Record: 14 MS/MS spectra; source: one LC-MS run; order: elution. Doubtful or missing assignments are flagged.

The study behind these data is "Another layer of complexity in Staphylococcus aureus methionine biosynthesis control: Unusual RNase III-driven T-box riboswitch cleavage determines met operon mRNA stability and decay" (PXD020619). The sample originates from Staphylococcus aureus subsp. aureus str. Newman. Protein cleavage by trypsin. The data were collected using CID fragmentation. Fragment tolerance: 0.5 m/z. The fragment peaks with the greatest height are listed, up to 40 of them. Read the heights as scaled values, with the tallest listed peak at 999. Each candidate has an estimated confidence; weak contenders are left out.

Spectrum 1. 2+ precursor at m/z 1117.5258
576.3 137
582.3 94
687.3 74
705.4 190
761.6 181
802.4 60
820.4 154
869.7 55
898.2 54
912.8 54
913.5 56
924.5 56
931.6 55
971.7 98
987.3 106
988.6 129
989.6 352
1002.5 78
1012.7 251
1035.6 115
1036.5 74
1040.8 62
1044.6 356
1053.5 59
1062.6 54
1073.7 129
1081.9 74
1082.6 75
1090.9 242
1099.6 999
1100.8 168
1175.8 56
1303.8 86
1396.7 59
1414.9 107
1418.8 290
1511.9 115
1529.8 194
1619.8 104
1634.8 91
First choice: ETVGNVTDNKNLEN(+0.98)EGKEDK
Confidence in the match: near certain, 98%
Not ruled out: none found
Protein match: UPF0337 protein SAV0840 (SAV0840, Q99VG5); Residues the ladder does not order: E1-T2, V3-G4, N5-V6, T7-D8, N9-N11, L12-E13, G16-E18, D19-K20
Explained peaks:
- y5, 576.3
- b6-H2O, 582.3
- y6-H2O, 687.3
- y6, 705.4
- y7-H2O, 802.4
- y7, 820.4
- y16^2, 924.5
- b18^2, 987.3
- y18^2, 1002.5
- b19^2 or y9-H2O, 1044.6
- y9, 1062.6
- b13-H2O, 1396.7
- b13, 1414.9
- y12, 1418.8
- b14-H2O, 1511.9
- b14, 1529.8
- y14, 1634.8

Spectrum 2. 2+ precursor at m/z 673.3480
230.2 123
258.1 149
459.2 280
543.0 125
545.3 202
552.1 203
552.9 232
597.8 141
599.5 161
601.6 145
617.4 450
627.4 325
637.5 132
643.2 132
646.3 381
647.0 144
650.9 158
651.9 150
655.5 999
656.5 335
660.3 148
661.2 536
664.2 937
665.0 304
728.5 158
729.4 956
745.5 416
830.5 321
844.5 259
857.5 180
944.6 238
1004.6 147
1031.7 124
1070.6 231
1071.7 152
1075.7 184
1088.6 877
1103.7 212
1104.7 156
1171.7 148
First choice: (+57.02)-SLGSNTPINMVR
Confidence in the match: toss-up, 55%
Not ruled out: none found
Explained peaks:
- a2, 230.2
- b2, 258.1
- y11^2, 601.6
- b6, 617.4
- precursor-H2O^2, 664.2
- y6, 729.4
- y7, 830.5
- y8, 944.6
- y9, 1031.7
- y10-H2O, 1070.6
- y10-H2O+i, 1071.7
- y10, 1088.6
- b11, 1171.7

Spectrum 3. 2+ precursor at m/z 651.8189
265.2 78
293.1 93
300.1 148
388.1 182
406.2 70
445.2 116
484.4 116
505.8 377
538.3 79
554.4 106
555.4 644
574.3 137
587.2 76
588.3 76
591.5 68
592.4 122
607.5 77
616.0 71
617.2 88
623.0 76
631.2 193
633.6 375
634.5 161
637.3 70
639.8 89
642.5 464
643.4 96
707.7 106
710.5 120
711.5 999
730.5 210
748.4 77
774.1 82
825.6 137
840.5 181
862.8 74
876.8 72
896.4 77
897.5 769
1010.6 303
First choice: EYLGEGVADDVK(+8.01)
Confidence in the match: near certain, 99%
Not ruled out: none found
Protein match: Glutamyl-tRNA(Gln) amidotransferase subunit A (gatA, A6QIC8); Residues the ladder does not order: E1-Y2, G6-V7, D9-K12
Explained peaks:
- a2, 265.2
- b2, 293.1
- b3-H2O, 388.1
- b3, 406.2
- b4-H2O, 445.2
- y4, 484.4
- y10^2, 505.8
- y5-NH3, 538.3
- y5, 555.4
- b5-H2O, 574.3
- b5, 592.4
- y6-NH3, 637.3
- precursor-H2O^2, 642.5
- y7, 711.5
- b7-H2O, 730.5
- b7, 748.4
- y8, 840.5
- y9, 897.5
- y10, 1010.6

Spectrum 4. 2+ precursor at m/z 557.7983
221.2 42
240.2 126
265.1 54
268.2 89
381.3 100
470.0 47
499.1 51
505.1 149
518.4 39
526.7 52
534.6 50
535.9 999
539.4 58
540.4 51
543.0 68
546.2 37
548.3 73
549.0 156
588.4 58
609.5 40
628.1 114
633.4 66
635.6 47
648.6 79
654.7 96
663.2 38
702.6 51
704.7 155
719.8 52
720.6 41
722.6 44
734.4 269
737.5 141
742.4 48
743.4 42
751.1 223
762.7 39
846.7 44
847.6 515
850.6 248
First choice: (+26.02)-THIQLDFSK
Confidence in the match: very likely, 85%
Not ruled out: none found
Protein match: Glucose-6-phosphate isomerase (pgi, A6QFH3); Residues the ladder does not order: T1-H2, L5-D6, F7-K9
Explained peaks:
- b2, 265.1
- y3, 381.3
- precursor-H2O^2, 549.0
- y5, 609.5
- b6, 734.4
- y6, 737.5
- y7, 850.6

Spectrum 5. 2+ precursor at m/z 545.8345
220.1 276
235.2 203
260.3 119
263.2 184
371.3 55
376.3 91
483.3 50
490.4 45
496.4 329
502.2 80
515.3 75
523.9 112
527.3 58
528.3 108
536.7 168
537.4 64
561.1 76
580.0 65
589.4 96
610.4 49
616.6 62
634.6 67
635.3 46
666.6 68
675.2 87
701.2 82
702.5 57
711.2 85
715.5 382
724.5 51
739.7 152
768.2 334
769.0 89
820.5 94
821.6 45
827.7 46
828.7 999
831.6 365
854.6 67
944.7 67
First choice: (+26.02)-VHINVIEIK
Confidence in the match: likely, 80%
Not ruled out: none found
Explained peaks:
- a2, 235.2
- y2, 260.3
- b2, 263.2
- y3-H2O, 371.3
- b3, 376.3
- y8^2, 483.3
- b4, 490.4
- precursor-H2O^2, 536.7
- b5, 589.4
- b6, 702.5
- y6, 715.5
- y7, 828.7
- b7, 831.6
- b8, 944.7

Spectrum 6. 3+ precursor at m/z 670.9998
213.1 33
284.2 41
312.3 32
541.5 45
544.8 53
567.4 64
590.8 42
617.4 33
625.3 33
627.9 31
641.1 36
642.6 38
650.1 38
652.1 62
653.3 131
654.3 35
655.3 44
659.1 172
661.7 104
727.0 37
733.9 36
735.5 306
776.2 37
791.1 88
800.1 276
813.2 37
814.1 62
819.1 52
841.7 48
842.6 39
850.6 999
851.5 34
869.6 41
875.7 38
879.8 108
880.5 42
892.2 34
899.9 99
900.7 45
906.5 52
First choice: (+26.02)-EGVTEC(+57.02)EVVNHIEQTIK
Confidence in the match: very likely, 85%
Not ruled out: none found
Protein match: Proline dipeptidase homolog (NWMN_1602, A0A0H3K8Z3); Residues the ladder does not order: E1-G2, C6-E7, V9-K17
Explained peaks:
- b2, 213.1
- a3, 284.2
- b3, 312.3
- y9^2, 541.5
- y10^2, 590.8
- y12^2, 735.5
- y13-H2O^2, 791.1
- y13^2, 800.1
- b7-H2O, 813.2
- y14^2, 850.6
- y15^2, 899.9

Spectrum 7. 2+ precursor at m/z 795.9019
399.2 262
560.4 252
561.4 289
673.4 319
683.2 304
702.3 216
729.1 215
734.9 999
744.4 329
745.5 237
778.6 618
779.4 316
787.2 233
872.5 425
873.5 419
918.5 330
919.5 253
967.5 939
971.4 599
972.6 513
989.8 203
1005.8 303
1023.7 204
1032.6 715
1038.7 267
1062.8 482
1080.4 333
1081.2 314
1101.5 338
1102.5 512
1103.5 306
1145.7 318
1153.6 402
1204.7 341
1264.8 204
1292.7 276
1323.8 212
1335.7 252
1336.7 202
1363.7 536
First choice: (+57.02)-AQMTMVQAINDALK
Confidence in the match: toss-up, 45%
Not ruled out: AQM(+57.02)TMVQAINDALK [long shot, 5%]
Explained peaks for the leading candidate:
- y5, 560.4
- y6, 673.4
- b6-NH3, 702.3
- y7, 744.4
- precursor-H2O^2, 787.2
- y8, 872.5
- b8, 918.5
- y9, 971.4
- y10, 1102.5
- y10+i, 1103.5
- b10, 1145.7

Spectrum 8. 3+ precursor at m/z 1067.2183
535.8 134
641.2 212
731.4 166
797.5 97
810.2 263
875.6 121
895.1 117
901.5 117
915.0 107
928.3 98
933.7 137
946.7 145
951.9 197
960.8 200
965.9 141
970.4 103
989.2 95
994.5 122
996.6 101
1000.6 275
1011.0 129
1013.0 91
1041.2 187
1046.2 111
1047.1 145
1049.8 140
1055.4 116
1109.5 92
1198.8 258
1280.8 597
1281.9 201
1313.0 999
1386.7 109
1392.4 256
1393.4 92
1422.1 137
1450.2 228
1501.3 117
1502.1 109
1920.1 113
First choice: SLTGGC(+57.02)PMGPYIVTKDELPLPE(+57.02)NVNIVTK
Confidence in the match: long shot, 30%
Not ruled out: none found
Explained peaks:
- y9^2, 535.8
- y23^3, 875.6
- b17-H2O^2, 895.1
- b18^2, 960.8
- y21^2, 1198.8
- y11, 1280.8
- y11+i, 1281.9
- y23^2, 1313.0
- y26^2, 1450.2
- b18, 1920.1

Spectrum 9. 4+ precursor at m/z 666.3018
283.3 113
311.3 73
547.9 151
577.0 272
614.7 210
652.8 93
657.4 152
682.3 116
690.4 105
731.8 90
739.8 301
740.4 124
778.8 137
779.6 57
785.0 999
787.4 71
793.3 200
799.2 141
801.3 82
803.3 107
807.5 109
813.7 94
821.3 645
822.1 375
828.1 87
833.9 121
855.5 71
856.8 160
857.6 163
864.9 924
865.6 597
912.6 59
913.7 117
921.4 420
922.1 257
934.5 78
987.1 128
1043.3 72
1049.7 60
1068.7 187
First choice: YFTDYMLSYDYDADK(+8.01)GWHDLK(+8.01)
Confidence in the match: near certain, 99%
Not ruled out: none found
Protein match: Probable branched-chain-amino-acid aminotransferase (ilvE, P63512); Residues the ladder does not order: T3-D4, S8-Y9, D12-D19, L20-K21
Explained peaks:
- a2, 283.3
- b2, 311.3
- y14^3, 577.0
- y15^3, 614.7
- y11^2, 682.3
- b5, 690.4
- b11^2, 731.8
- y12^2, 739.8
- y19^3, 785.0
- a6 or b19-H2O^3, 793.3
- b19^3, 799.2
- b6-H2O, 803.3
- b6 or y13^2, 821.3
- y20^3, 833.9
- y14^2, 864.9
- y15-H2O^2, 912.6
- y15^2, 921.4
- b7, 934.5
- y16^2, 987.1
- y17^2, 1068.7

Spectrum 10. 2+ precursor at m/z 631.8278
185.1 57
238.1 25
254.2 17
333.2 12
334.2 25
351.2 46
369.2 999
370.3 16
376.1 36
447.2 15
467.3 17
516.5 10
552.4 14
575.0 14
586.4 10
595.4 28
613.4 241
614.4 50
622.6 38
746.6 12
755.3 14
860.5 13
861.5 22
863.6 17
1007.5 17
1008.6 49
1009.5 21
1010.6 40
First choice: (+26.02)-LLFNVDC(+57.02)EVK
Confidence in the match: toss-up, 40%
Not ruled out: none found
Explained peaks:
- b5-H2O, 595.4
- b5, 613.4
- b5+i, 614.4
- y8, 1010.6

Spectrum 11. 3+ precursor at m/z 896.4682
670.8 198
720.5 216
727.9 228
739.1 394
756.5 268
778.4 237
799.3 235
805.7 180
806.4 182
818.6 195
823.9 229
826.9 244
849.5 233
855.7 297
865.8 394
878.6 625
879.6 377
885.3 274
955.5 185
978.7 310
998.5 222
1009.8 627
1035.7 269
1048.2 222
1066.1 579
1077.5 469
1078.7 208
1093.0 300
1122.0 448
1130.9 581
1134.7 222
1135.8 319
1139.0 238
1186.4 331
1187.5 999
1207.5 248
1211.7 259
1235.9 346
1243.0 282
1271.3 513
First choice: SNILELNEQGIK(+57.02)DVVEQQFEVAK
Confidence in the match: toss-up, 40%
Not ruled out: SNILELNEQGIKD(+57.02)VVEQQFEVAK [long shot, 20%]; SNILELNEQGIKDVVEQQFE(+57.02)VAK [long shot, 5%]; SNILELNEQGIKDVVE(+57.02)QQFEVAK [long shot, 5%]
Explained peaks for the leading candidate:
- y12^2, 739.1
- b13^2 or a7, 756.5
- y7, 849.5
- b15^2, 855.7
- y8, 978.7
- y17^2, 1009.8
- b18^2, 1048.2
- y18^2, 1066.1
- y9, 1077.5
- y9+i, 1078.7
- b19^2, 1122.0
- y19^2, 1130.9
- b20^2, 1186.4
- y20^2, 1187.5
- b11, 1211.7
- b21^2, 1235.9
- b22^2, 1271.3

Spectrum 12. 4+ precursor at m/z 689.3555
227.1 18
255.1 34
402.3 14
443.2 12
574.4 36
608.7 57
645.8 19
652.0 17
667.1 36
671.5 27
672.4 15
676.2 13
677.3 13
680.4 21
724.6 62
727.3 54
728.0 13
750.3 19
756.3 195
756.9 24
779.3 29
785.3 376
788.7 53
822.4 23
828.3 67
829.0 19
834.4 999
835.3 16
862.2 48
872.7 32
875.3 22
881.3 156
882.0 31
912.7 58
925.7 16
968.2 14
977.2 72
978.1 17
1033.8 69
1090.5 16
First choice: (+26.02)-IDFSSILETFKDSLSQEQEVTRR
Confidence in the match: likely, 75%
Not ruled out: none found
Explained peaks:
- b2, 255.1
- y11^2, 667.1
- y12^2, 724.6
- y18^3, 727.3
- y19^3, 756.3
- y20^3, 785.3
- y21^3, 834.4
- y14^2, 862.2
- y22^3, 872.7
- y15^2, 912.7
- y16^2, 977.2
- y17^2, 1033.8

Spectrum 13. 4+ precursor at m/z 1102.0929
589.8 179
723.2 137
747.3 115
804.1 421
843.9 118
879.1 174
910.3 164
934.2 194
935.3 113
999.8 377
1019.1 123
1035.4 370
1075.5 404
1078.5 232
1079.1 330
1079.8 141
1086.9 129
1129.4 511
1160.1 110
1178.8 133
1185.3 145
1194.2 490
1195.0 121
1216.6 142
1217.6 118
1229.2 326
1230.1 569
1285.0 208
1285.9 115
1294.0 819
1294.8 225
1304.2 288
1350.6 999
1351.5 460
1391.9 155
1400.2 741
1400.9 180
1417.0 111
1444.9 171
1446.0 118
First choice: FGEPSKEAQEIYNIVLEAETSAIQAIKPGIPLKDIDHIAR via the M+1 peak
Confidence in the match: very likely, 85%
Not ruled out: none found
Protein match: Uncharacterized peptidase SAV1708 (SAV1708, Q99TF5); Residues the ladder does not order: F1-I11, Y12-I14, A18-E19, I23-Q24, A25-I26, P28-R40
Explained peaks:
- y13^2, 723.2
- b14^2, 804.1
- y16^2, 879.1
- b16^2, 910.3
- y18^2, 999.8
- y19^2, 1035.4
- y20^2, 1078.5
- y21^2, 1129.4
- b11, 1216.6
- b11+i, 1217.6
- y23^2, 1229.2
- y24^2, 1294.0
- y25^2, 1350.6
- y26^2, 1400.2
- b26^2, 1417.0
- y13, 1444.9
- y13+i, 1446.0

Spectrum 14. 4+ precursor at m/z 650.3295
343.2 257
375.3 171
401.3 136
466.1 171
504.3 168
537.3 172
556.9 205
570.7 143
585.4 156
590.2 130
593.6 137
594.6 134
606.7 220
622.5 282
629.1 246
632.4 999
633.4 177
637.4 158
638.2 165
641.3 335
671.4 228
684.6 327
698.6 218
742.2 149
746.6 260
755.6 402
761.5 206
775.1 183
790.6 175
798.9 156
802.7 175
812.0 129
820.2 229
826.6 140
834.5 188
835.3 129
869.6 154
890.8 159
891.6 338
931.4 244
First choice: (+26.02)-IDFSSILETFKDSLSQEQEVTR
Confidence in the match: long shot, 30%
Not ruled out: none found
Explained peaks:
- y3, 375.3
- y4, 504.3
- y14^3, 556.9
- y5, 632.4
- y5+i, 633.4
- b6-H2O, 671.4
- b13-H2O^2, 746.6
- b13^2, 755.6
- y6, 761.5
- b14^2, 812.0
- y14^2, 834.5
- b8, 931.4